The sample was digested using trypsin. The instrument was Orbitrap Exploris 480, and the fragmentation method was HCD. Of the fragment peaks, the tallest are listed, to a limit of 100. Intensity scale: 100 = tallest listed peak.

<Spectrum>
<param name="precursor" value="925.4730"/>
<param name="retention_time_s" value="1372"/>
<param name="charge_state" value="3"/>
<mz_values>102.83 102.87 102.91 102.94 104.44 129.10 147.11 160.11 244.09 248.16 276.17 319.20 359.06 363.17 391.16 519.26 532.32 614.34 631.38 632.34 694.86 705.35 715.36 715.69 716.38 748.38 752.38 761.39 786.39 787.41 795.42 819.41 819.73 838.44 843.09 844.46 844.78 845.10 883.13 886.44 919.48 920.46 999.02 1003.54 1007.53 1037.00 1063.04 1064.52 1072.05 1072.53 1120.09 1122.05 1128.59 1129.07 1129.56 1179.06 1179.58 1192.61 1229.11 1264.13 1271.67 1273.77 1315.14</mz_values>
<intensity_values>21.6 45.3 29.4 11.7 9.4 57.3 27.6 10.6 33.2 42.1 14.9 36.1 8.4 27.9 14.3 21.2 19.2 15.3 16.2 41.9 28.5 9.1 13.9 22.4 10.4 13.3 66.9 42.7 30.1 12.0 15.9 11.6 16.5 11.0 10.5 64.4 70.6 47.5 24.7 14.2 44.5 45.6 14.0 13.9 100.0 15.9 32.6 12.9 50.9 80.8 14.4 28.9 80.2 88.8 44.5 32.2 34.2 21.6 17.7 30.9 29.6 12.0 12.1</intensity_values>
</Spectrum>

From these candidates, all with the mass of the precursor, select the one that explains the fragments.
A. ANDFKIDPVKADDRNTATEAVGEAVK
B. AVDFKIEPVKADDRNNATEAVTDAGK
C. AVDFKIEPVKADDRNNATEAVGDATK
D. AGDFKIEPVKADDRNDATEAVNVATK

The answer is AGDFKIEPVKADDRNDATEAVNVATK, option D.

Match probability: 0.99
Ion assignments:
y19++	1007.53
b20++	1072.53
y21++	1128.59
y14++	752.38
y1-H2O	129.10
y20++	1072.05
prec-H2O+++	919.48
b7	761.39
y2	248.16
b6	632.34
y3	319.20
b3	244.09
y20-H2O++	1063.04
b22++	1179.06
b24++	1264.13
b12	1271.67
b21++	1122.05
y13++	694.86
a4	363.17
y1	147.11
y22++	1192.61
b5	519.26
y5	532.32
y6	631.38
b19++	1037.00
b6-H2O	614.34
internal FK	276.17
y21-NH3++	1120.09
b4	391.16
b16++	886.44
y19-NH3++	999.02
y10	1003.54
y24-NH3++	1315.14